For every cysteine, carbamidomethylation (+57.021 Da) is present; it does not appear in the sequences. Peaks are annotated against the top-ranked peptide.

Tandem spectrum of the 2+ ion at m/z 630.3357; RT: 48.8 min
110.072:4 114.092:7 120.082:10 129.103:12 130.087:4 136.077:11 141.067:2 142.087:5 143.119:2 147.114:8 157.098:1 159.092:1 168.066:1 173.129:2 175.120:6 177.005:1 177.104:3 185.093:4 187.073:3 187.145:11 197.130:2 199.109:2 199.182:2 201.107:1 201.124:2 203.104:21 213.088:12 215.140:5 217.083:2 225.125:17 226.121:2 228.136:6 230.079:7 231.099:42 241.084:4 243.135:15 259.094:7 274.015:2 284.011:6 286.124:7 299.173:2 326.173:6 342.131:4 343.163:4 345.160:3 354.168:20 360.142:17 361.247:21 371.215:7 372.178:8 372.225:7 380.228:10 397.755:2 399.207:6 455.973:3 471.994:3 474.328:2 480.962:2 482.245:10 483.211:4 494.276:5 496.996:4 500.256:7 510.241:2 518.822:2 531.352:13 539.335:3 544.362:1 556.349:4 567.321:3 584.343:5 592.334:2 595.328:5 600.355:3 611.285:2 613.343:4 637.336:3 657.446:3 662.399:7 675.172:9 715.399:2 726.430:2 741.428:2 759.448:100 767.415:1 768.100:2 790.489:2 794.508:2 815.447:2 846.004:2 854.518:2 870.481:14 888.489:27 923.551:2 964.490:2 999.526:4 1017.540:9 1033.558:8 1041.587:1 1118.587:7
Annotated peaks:
114.092: a1
129.103: y1-H2O
130.087: y1-NH3
142.087: b1
147.114: y1
203.104: internal-TE-CO
213.088: internal-TE-H2O
215.140: a2
225.125: b2-H2O
231.099: internal-TE
241.084: internal-EE-H2O
243.135: b2
259.094: internal-EE
286.124: internal-PMG
342.131: internal-TEE-H2O
354.168: b3-H2O
360.142: internal-TEE
361.247: y3
372.178: b3
380.228: y7²⁺
399.207: internal-PMGI
474.328: y4
483.211: b4-H2O
500.256: internal-PMGIT
531.352: y5
613.343: internal-PMGITL
662.399: y6
759.448: y7
870.481: y8-H2O
888.489: y8
999.526: y9-H2O
1017.540: y9
1118.587: y10
Potential peptides:
1) (+42.01)-VTEEPMGITLK [99%]
PTMs: acetylation on the N-terminus; Formula: C55H94N12O19S; Precursor mass error: +7.1 ppm; Explained intensity: 66%; Protein: 55 kDa erythrocyte membrane protein (MPP1, Q00013); Neutral mass: 1258.657 Da

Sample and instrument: The biological material was derived from Homo sapiens. Protease used: trypsin. Fragmentation = HCD.